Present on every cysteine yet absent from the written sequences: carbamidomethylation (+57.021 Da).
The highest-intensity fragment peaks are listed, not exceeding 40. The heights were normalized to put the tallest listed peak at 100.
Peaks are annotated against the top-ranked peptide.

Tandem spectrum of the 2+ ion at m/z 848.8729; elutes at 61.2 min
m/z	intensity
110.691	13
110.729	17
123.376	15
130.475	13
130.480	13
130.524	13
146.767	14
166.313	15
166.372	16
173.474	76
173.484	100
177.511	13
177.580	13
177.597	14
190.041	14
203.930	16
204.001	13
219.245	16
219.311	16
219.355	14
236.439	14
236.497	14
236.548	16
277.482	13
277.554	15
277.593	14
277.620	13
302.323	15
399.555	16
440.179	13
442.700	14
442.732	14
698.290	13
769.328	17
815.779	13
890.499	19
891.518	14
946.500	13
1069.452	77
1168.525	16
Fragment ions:
1069.452 → y8
769.328 → y6
1168.525 → y9
440.179 → b4-H2O
698.290 → y5
Possible peptides:
1) EVNDAVWNACDTFR	90%
Elemental formula: C72H105N21O25S
Theoretical neutral mass: 1695.7311 Da
Error: +0.1 ppm
Bonds covered: 4 of 13
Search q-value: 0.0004
From protein: site-specific DNA-methyltransferase (adenine-specific) (hsdM, Q72BC7)
Species: Nitratidesulfovibrio vulgaris
Measured neutral mass: 1695.731 Da

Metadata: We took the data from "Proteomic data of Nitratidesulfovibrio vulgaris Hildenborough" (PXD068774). The sample under study is from Nitratidesulfovibrio vulgaris str. Hildenborough. The enzyme used for digestion was trypsin. The peptide ions were fragmented by HCD; the mass spectrometer was Orbitrap Fusion.